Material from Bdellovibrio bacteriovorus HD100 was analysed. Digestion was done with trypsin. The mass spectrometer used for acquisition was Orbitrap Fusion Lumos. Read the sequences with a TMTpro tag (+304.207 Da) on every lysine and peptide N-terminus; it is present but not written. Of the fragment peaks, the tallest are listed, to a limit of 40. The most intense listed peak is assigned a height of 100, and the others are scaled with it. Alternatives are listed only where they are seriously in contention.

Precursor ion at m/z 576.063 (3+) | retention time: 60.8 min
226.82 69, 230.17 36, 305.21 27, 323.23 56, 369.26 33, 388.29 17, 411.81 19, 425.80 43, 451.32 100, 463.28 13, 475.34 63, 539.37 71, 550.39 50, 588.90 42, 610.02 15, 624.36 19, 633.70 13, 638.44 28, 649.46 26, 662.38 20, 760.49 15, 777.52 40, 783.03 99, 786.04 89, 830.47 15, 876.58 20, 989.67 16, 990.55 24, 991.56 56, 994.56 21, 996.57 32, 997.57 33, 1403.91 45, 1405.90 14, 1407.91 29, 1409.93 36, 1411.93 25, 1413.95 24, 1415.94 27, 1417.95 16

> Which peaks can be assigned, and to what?
451.32 y1, 550.39 y2, 649.46 y3, 777.52 y4, 876.58 y5, 989.67 y6, 369.26 b1++, 425.80 b2++, 475.34 b3++, 539.37 b4++, 588.90 b5++, 638.44 b6++, 760.49 y4-NH3, 305.21 intact tag

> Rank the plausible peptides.
1. KLVQVVK: 99%

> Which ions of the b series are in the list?
b1, b2, b3, b4, b5 and b6.

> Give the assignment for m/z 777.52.
The peak at m/z 777.52 comes from y4, that is, the last 4 residues (QVVK), charge 1+.